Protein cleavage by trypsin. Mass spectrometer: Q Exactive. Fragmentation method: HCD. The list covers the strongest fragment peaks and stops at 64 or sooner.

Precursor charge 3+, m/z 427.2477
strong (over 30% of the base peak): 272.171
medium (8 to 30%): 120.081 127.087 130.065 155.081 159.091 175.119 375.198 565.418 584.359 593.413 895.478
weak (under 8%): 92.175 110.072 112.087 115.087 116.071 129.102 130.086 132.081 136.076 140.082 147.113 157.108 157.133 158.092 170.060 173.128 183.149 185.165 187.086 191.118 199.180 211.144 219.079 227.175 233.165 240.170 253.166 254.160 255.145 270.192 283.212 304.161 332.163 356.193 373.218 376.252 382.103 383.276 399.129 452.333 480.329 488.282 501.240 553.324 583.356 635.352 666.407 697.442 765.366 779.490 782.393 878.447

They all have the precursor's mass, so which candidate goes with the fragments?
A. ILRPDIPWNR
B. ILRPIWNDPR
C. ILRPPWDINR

B

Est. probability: 99%
What each peak is:
mz,ion
112.087,immonium R-NH3
157.108,y1-H2O
158.092,y1-NH3
159.091,immonium W
175.119,y1
183.149,int PI-CO
199.180,a2
211.144,int PI
227.175,b2
254.160,y2-H2O
255.145,y2-NH3
270.192,int LR
272.171,y2
383.276,b3
452.333,a4
480.329,b4
501.240,y4
553.324,int RPIW
565.418,a5
593.413,b5
779.490,b6
782.393,y6-H2O